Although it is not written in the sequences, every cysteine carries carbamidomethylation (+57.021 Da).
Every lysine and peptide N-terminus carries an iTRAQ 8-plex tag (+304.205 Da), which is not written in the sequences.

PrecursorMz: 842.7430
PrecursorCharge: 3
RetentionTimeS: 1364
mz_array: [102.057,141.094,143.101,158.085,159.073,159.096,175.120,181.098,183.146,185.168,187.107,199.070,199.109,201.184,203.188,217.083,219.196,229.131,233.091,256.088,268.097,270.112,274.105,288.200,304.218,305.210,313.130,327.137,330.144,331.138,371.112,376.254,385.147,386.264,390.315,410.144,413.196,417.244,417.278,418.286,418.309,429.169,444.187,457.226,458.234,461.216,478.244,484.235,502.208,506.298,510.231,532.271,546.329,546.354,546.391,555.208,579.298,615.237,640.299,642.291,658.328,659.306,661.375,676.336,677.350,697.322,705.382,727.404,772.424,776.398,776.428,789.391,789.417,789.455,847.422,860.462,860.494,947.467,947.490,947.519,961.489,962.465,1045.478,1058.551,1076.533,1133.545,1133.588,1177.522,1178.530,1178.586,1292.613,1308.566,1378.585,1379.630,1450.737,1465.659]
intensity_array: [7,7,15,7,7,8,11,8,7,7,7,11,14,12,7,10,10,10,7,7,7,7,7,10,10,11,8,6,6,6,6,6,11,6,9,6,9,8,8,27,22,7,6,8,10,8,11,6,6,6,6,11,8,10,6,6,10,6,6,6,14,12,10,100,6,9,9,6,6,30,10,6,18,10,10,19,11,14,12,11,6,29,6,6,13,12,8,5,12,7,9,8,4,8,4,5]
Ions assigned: 175.120 -> y1 +R, 478.244 -> y4 +MTA, 579.298 -> y5 +T, 676.336 -> y6 +P, 789.417 -> y7 +L, 860.462 -> y8 +A, 947.490 -> y9 +S, 1076.533 -> y10 +E, 1133.545 -> y11 +G, 418.286 -> b1 +L, 546.354 -> b2 +Q, 661.375 -> b3 +D, 776.398 -> b4 +D, 962.465 -> b6 +AD, 1178.530 -> b8 +TD, 1292.613 -> b9 +N, 229.131 -> y2-NH3, 461.216 -> y4-NH3, 658.328 -> y6-H2O, 659.306 -> y6-NH3, 330.144 -> internal-PTM, 305.210 -> intact tag
Possible peptides: {"LQDDADTDNTGESALPTMTAR": "firm, 99%"}
Chemical formula: C95[13C]7H168N29[15N]O42S; Calculated monoisotopic mass: 2525.1858 Da; Error: +8.4 ppm; Matched intensity: 40%; Bonds covered: 16 of 20; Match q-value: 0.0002; Protein's organism: Rattus norvegicus; Residues the ladder does not order: A5-D6, T7-D8, M18-A20

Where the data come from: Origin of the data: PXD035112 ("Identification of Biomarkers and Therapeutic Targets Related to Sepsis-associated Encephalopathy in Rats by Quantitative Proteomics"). The sample was prepared from Rattus norvegicus. The study looks for brain proteins altered in sepsis-associated encephalopathy in a rat model. Rats got cecal ligation and puncture (CLP) or sham surgery, whole brains were taken 24 h later, and pooled brain lysates from both groups were compared by isobaric-labelled quantitative proteomics. Conditions of this sample: strain: Sprague-Dawley; material: whole brain tissue; time: 24 h after surgery; mixed groups: cecal ligation and puncture sepsis and sham surgery. Protease for the digest: trypsin. MS used: TripleTOF 5600.